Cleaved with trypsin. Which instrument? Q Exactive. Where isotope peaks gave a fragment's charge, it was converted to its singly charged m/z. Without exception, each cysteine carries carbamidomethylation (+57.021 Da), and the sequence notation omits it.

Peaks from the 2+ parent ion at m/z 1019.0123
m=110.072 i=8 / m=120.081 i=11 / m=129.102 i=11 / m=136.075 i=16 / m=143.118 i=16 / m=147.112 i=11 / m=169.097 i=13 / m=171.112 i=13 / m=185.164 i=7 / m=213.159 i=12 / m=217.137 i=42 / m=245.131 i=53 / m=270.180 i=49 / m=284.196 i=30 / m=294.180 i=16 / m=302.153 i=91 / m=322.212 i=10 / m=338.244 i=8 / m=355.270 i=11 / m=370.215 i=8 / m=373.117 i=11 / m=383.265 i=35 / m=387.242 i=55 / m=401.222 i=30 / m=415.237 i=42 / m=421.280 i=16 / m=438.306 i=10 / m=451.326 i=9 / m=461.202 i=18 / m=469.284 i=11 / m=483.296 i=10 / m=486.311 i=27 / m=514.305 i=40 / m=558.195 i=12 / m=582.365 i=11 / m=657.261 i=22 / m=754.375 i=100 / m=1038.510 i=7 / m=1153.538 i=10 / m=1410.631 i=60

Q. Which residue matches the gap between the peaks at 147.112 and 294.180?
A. With a residue mass of 147.068, phenylalanine (F) matches the gap of 147.068.

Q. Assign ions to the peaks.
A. 147.112 -> y1, 294.180 -> y2, 754.375 -> y6, 1410.631 -> y12, 245.131 -> b2, 302.153 -> b3, 415.237 -> b4, 514.305 -> b5, 129.102 -> y1-18, 217.137 -> a2, 387.242 -> a4, 486.311 -> a5, 143.118 -> internal LG-28, 169.097 -> internal PA, 171.112 -> internal LG, 185.164 -> internal IV-28, 213.159 -> internal IV, 270.180 -> internal GIV, 284.196 -> internal LGI, 373.117 -> internal PCD, 383.265 -> internal LGIV, 461.202 -> internal PAYE, 558.195 -> internal PCDAN, 657.261 -> internal PCDANV, 120.081 -> imm. F, 136.075 -> imm. Y

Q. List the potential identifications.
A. MLGIVLPCDANVPAYEFK (prob. 99%)

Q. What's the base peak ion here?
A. The peak at m/z 754.375 belongs to y6, i.e. the last 6 residues (PAYEFK), charge 1+.